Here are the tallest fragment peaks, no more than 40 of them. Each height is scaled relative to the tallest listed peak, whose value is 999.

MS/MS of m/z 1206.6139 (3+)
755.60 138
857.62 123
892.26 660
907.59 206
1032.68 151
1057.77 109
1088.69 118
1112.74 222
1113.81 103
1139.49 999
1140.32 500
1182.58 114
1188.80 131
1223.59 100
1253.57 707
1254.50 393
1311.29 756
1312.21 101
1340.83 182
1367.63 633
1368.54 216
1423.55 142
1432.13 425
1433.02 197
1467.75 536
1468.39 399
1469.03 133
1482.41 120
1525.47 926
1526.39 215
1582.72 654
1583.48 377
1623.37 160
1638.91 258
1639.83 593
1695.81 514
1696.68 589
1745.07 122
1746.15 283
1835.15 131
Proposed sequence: unknown
Neutral mass: 3616.820 Da

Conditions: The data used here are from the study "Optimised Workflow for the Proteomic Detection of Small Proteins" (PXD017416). The sample was sourced from Bacillus subtilis subsp. subtilis str. 168. The sample: strain: 168 trp+; material: cells (intracellular proteins); extract: Arg-C digest; method: LTQ Orbitrap Elite, CID. The experiment used CID for fragmentation. MS2 resolution: low (0.5 m/z tolerance).